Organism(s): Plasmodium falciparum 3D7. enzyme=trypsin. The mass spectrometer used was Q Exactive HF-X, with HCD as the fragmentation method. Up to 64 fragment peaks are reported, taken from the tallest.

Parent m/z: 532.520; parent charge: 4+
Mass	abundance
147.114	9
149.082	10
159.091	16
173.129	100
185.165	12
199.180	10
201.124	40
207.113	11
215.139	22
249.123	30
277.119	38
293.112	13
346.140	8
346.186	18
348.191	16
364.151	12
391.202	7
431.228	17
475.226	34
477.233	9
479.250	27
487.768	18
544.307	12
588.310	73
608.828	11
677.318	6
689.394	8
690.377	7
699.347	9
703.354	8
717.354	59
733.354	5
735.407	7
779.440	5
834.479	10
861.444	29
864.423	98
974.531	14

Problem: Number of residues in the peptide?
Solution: 18 amino acid residues.

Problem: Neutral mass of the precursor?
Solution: Taking the proton mass 1.00728 off the m/z and then multiplying by 4 gives 2126.051 Da.

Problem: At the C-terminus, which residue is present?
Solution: K, that is, lysine.

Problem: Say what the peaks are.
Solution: {"y1+": 147.11, "a2+": 207.11, "b3-H2O+": 346.14, "b3+": 364.15, "y7++": 431.23, "b4+": 477.23, "y8-NH3++": 479.25, "y8++": 487.77, "y9++": 544.31, "y10++": 608.83, "b6+": 677.32, "y5+": 689.39, "y12-NH3++": 717.35, "y7+": 861.44, "y8+": 974.53}

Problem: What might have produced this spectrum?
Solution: FSEIAEAYEILGDEEKRK [98%]

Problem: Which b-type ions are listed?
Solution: b3, b4 and b6.

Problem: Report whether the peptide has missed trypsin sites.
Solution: No cut occurred after K16 and R17, so the count is 2.